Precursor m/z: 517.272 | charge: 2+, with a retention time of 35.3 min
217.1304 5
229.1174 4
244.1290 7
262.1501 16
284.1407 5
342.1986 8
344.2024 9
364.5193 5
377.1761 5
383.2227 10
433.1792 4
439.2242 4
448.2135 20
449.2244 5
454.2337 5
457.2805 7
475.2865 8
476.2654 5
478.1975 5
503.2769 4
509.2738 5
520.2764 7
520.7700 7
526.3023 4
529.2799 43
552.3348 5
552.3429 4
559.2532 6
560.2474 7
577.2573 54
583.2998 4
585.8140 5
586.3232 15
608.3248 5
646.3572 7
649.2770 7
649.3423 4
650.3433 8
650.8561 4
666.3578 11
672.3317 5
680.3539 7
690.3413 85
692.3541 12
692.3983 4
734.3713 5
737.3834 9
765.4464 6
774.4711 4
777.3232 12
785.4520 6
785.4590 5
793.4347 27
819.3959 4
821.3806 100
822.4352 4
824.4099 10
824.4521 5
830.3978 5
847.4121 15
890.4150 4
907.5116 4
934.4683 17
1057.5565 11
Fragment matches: y2 +SR at 262.1501, y3 +D at 377.1761, y4 +A at 448.2135, y5 +E at 577.2573, y6 +L at 690.3413, y7 +M at 821.3806, y8 +L at 934.4683, b3 +VLM at 344.2024, b4 +L at 457.2805, b5 +E at 586.3232, y5-H2O at 559.2532, y6-H2O at 672.3317
Possible sequences:
1. VLMLEADSR (99%)
Modifications: none
Formula: C43H76N12O15S
Calculated monoisotopic mass: 1032.5274 Da
Intensity explained: 47%
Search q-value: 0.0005
Protein's organism: Phocaeicola dorei
Measured neutral mass: 1032.529 Da
Residues whose order the peaks leave open: S8-R9

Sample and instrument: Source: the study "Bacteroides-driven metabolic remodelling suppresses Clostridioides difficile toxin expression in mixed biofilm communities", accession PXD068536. The biological source of the sample is Phocaeicola dorei CL02T00C15. Sample details: strain: CL02T00C15; medium: SAB+ broth. Protease: trypsin. MS used: timsTOF Pro.